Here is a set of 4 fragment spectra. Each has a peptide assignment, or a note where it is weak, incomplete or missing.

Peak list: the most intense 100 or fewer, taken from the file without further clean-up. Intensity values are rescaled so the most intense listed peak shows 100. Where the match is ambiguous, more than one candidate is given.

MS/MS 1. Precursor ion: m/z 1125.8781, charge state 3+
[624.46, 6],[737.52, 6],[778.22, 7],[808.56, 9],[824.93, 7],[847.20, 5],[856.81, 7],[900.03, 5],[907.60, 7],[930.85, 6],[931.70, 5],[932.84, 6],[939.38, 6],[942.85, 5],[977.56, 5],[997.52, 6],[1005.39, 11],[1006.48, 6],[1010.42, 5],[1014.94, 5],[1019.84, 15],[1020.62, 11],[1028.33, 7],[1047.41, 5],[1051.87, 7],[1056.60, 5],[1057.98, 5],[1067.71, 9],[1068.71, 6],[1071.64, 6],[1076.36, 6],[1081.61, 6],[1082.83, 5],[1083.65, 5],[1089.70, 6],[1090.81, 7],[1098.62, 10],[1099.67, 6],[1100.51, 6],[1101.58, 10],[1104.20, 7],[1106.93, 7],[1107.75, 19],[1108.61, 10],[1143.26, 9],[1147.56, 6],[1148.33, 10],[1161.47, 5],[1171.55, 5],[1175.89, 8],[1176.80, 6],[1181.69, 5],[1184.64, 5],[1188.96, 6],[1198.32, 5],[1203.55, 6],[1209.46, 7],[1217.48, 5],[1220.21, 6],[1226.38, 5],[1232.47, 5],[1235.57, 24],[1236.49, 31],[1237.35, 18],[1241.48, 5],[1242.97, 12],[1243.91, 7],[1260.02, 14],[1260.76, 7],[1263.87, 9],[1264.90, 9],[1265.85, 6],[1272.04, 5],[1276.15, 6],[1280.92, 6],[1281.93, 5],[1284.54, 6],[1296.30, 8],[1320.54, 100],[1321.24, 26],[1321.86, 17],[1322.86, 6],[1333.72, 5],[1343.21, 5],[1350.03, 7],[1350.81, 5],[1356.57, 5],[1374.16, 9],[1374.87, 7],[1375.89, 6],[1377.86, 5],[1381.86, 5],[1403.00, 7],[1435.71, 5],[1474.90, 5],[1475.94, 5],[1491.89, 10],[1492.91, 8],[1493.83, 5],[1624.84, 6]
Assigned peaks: y6 (624.46) | y8 (808.56) | y9 (907.60) | b9 (1067.71) | b9 iso1 (1068.71) | y12 (1263.87) | y12 iso1 (1264.90) | y13 (1320.54) | y25-H2O(2+) (1321.24) | y15 (1491.89) | y15 iso1 (1492.91) | b14 (1624.84)
What it could be:
#1 IC(cam)LTLDHDVTLDDIC(cam)VGNGPC(cam)VVALYSVGAK as its M+1 isotope (more likely than not, 65%)
#2 IC(cam)LTLDHDVTLDDIC(cam)VGN(deam)GPC(cam)VVALYSVGAK (less likely, 25%)
Deamidation and a 13C precursor both add about 1 Da.
Organism: Chlamydomonas reinhardtii
Neutral mass: 3374.612 Da (M+1 peak)

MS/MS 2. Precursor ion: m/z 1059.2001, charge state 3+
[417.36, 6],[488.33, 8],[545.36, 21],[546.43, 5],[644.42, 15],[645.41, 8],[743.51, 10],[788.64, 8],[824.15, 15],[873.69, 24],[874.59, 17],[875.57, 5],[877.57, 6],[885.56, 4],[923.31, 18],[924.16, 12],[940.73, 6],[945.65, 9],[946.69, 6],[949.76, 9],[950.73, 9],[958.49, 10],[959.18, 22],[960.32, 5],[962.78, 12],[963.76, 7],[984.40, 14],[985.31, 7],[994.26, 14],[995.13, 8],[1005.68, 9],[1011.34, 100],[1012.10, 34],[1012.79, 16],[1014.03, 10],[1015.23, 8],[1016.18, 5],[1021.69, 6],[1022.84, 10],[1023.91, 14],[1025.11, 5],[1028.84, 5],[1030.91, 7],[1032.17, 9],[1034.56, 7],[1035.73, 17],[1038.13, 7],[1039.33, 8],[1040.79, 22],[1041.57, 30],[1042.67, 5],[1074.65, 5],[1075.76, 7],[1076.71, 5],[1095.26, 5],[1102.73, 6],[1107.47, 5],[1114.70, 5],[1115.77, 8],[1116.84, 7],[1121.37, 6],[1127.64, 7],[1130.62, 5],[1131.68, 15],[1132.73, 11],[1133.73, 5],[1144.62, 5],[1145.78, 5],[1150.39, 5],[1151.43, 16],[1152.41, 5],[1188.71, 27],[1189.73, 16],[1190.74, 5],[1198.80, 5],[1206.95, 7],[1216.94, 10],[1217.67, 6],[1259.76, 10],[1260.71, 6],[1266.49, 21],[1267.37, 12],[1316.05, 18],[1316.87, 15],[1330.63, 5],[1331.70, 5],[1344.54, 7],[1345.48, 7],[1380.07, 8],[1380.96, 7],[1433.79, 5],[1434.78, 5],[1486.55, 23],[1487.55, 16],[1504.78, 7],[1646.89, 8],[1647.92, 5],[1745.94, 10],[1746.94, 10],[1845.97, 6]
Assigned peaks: y4 (417.36) | y5 (488.33) | y6 (545.36) | y6 iso1 (546.43) | y7 (644.42) | y7 iso1 (645.41) | y8 (743.51) | b17(2+) (788.64) | b18(2+) (824.15) | b19(2+) (873.69) | y9 (874.59) | y9 iso1 (875.57) | b9 (877.57) | b20(2+) (923.31) | y10 (945.65) | y10 iso1 (946.69) | b21-H2O(2+) (949.76) | b21(2+) (958.49) | b22(2+) (994.26) | b11 (1005.68) | b23(2+) (1022.84) | y11 (1074.65) | y12-NH3 (1114.70) | b25(2+) (1115.77) | y25(2+) (1121.37) | y12 (1131.68) | y12 iso1 (1132.73) | b26(2+) (1151.43) | y13 (1188.71) | y13 iso1 (1189.73) | b27(2+) (1216.94) | y14 (1259.76) | y14 iso1 (1260.71) | b28(2+) (1266.49) | b29(2+) (1316.05) | y15 (1330.63) | y15 iso1 (1331.70) | b15 (1433.79) | b15 iso1 (1434.78) | b33(2+) (1486.55) | b16 (1504.78) | b18 (1646.89) | b18 iso1 (1647.92) | b19 (1745.94) | b19 iso1 (1746.94)
What it could be:
#1 VAINYASSAGAAEEVAAAVVAAGGEAMVVGANVGK as its M+1 isotope (highly likely, 85%)
#2 VAIN(deam)YASSAGAAEEVAAAVVAAGGEAMVVGANVGK (less likely, 15%)
Deamidation and a 13C precursor both add about 1 Da.
Bond coverage: 21 of 34
Organism: Chlamydomonas reinhardtii
Neutral mass: 3174.578 Da (M+1 peak)
Stretches of unproven order: V1-A9, A12-V15, N32-V33, G34-K35

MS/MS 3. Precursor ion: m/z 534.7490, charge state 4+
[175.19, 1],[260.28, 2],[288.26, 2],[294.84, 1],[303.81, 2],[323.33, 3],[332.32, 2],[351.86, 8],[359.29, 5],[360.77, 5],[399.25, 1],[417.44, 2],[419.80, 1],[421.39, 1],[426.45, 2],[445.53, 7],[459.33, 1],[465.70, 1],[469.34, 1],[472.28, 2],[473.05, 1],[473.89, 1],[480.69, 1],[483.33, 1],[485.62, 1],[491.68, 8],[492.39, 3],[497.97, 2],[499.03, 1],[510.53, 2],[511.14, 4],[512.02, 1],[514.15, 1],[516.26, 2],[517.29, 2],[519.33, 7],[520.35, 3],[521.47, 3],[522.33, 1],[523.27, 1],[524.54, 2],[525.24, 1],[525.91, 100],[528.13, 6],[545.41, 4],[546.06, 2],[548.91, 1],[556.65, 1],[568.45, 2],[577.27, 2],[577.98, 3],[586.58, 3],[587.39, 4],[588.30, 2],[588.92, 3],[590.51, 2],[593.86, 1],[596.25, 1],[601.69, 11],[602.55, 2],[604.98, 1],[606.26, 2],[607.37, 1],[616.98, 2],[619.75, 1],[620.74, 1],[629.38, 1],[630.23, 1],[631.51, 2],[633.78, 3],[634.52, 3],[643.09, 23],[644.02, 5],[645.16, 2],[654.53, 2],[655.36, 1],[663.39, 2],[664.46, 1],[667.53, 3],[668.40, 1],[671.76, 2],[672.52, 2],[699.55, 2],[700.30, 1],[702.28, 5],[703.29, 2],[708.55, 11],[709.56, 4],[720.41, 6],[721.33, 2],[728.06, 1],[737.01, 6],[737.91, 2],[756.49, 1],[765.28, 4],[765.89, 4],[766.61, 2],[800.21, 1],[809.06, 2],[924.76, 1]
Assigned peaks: y4 (519.33) | y5 (606.26) | y5 iso1 (607.37) | b11(2+) (643.09) | y6 (663.39) | y6 iso1 (664.46) | b12(2+) (708.55) | y7 (720.41) | y7 iso1 (721.33)
What it could be:
#1 EKEC(cam)VSHLIGMMGGSC(cam)ALR as its M+1 isotope (almost certain, 99%)
Bond coverage: 5 of 18
Organism: Chlamydomonas reinhardtii
Neutral mass: 2134.967 Da (M+1 peak)
Stretches of unproven order: E1-M11, C16-R19

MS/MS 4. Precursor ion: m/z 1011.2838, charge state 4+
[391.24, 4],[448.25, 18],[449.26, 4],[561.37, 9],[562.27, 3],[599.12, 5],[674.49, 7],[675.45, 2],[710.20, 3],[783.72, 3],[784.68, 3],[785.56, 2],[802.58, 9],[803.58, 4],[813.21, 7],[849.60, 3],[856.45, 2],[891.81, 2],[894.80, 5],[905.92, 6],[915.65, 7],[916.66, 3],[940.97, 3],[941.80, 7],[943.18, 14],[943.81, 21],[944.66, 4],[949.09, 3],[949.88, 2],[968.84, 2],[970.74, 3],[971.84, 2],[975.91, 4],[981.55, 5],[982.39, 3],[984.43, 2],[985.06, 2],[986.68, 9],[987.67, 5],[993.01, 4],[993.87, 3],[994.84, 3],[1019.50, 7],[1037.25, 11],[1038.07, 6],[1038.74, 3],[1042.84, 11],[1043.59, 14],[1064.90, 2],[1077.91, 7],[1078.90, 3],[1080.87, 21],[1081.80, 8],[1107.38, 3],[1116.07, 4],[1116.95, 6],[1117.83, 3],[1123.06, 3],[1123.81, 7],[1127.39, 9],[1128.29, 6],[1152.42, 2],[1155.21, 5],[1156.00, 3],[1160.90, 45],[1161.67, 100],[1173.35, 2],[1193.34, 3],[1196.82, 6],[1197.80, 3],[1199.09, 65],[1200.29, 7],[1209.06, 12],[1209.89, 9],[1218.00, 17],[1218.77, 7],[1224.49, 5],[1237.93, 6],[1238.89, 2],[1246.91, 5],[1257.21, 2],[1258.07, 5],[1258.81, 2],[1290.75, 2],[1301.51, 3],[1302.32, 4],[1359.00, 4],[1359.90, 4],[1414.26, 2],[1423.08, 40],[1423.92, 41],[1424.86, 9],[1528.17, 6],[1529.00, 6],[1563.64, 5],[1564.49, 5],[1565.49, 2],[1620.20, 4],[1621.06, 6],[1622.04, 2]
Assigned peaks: y3 (391.24) | y4 (448.25) | y4 iso1 (449.26) | y5 (561.37) | y5 iso1 (562.27) | y6 (674.49) | y6 iso1 (675.45) | y7 (802.58) | y7 iso1 (803.58) | y8 (915.65) | y8 iso1 (916.66) | b20(2+) (985.06) | y9 (986.68) | y9 iso1 (987.67) | y19(2+) (1037.25) | y20(2+) or b32(3+) (1080.87) | b34(3+) (1160.90) | y11 (1196.82) | y11 iso1 (1197.80) | b35(3+) (1199.09) | b24(2+) (1209.06) | b36(3+) (1218.00) | b28(2+) (1423.08)
What it could be:
#1 VAVTGASGN(deam)IANHLLFMLASGEVYGKDQPIALQLLGSER as its M+1 isotope (about even, 45%)
#2 VAVTGASGNIAN(deam)HLLFMLASGEVYGKDQPIALQLLGSER as its M+1 isotope (less likely, 35%)
#3 VAVTGASGNIANHLLFMLASGEVYGKDQPIALQLLGSER as its M+2 isotope (less likely, 15%)
Deamidation and a 13C precursor both add about 1 Da.
Organism: Chlamydomonas reinhardtii
Neutral mass: 4041.106 Da (M+1 peak)

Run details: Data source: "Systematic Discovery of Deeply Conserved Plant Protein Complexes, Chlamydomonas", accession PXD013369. The sample under study is from Chlamydomonas reinhardtii. Recorded for this sample: run type: fraction series; strain: UTEX 2337 (cell wall-less); material: whole cells; extract: nuclear extract (CelLytic PN kit); method: size exclusion fractionation (BioSep-SEC-s4000), Orbitrap Fusion; fraction: 34. The proteins had been digested by trypsin. Fragments were measured at unit resolution, so match them within 0.5 m/z.